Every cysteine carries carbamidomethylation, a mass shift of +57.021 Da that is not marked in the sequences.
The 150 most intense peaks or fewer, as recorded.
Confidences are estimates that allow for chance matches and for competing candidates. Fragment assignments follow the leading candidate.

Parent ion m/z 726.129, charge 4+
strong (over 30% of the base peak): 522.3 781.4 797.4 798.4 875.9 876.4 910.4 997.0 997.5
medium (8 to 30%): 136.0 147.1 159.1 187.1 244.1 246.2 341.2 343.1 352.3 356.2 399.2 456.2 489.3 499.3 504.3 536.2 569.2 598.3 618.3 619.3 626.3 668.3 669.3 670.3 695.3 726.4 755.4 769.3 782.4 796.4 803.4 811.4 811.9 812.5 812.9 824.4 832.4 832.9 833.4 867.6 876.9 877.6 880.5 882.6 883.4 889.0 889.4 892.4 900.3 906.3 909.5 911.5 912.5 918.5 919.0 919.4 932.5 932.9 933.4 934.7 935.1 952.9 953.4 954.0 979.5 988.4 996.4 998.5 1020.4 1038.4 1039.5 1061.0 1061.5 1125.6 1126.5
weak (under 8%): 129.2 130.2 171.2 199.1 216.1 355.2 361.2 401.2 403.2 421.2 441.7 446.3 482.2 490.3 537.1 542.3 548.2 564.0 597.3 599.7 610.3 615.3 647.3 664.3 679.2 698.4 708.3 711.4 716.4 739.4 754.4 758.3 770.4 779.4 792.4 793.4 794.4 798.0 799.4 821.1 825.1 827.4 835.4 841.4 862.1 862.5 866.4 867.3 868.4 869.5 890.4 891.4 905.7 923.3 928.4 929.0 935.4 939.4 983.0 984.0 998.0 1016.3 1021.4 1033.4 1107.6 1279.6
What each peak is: 147.1 -> y1 +K | 246.2 -> y2 +V | 361.2 -> y3 +D | 489.3 -> y4 +Q | 618.3 -> y5 +E | 781.4 -> y6 +Y | 909.5 -> y7 +Q | 1038.4 -> y8 +E | 1279.6 -> y10 +QI | 832.4 -> y13 2+ +IRD | 889.4 -> y14 2+ +I | 953.4 -> y15 2+ +Q | 996.4 -> y16 2+ +S | 187.1 -> b2 +VS | 456.2 -> b4 +IR | 668.3 -> b6 +PD | 797.4 -> b7 +E | 399.2 -> b7 2+ | 910.4 -> b8 +I | 997.5 -> b9 +S | 499.3 -> b9 2+ | 1125.6 -> b10 +Q | 754.4 -> b13 2+ +IIR | 811.9 -> b14 2+ +D | 876.4 -> b15 2+ +Q | 932.5 -> b16 2+ +I | 1061.0 -> b18 2+ +EQ | 343.1 -> y3-H2O | 891.4 -> y7-H2O | 1020.4 -> y8-H2O | 779.4 -> b7-H2O | 979.5 -> b9-H2O | 1107.6 -> b10-H2O | 159.1 -> a2 | 892.4 -> y7-NH3 or b8-H2O | 136.0 -> imm Y | 669.3 -> b6 isotope | 782.4 -> y6 isotope | 911.5 -> b8 isotope | 1039.5 -> y8 isotope | 1126.5 -> b10 isotope
Best hit: VSIRPDEISQIIRDQIEQYEQDVK
Confidence in the match: 0.99
Modified residues: none | Molecular formula: C125H205N35O44 | Monoisotopic mass: 2900.4880 Da | Bonds covered: 19 of 23 | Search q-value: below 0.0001 | Neutral mass: 2900.487 Da

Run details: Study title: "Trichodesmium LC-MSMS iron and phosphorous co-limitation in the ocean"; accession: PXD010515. Sample origin: Trichodesmium erythraeum IMS101. Peptides were generated by digestion with trypsin. Acquisition instrument: Orbitrap Fusion. Fragment masses are of low resolution, good to about 0.5 m/z.